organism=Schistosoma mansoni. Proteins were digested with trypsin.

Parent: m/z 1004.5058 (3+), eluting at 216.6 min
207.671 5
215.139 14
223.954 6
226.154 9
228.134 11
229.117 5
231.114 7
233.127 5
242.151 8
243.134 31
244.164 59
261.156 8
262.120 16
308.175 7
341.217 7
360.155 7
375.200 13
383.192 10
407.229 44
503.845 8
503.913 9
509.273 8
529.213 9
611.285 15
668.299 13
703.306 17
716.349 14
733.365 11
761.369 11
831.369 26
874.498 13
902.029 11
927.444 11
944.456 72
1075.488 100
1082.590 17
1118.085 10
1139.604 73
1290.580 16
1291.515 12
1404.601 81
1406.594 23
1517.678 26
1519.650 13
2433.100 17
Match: LDTSGHGYLMVDDILEIGTSLFNIYPK (highly likely)
Precursor mass error: -1.4 ppm
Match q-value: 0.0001
Observed mass: 3010.496 Da
Residues whose order the peaks leave open: L1-D2, T3-H6, V11-D13, L15-I17, T19-I24, P26-K27
Fragment annotation: y2 244.164, y3 407.229, y9 1082.590, y10 1139.604, b2 229.117, b6 611.285, b7 668.299, b8 831.369, b9 944.456, b10 1075.488, b13 1404.601, b14 1517.678, y2-H2O 226.154, int. LE-CO 215.139, int. NI 228.134, int. MV 231.114, int. LE 243.134, int. FN 262.120, int. LFN 375.200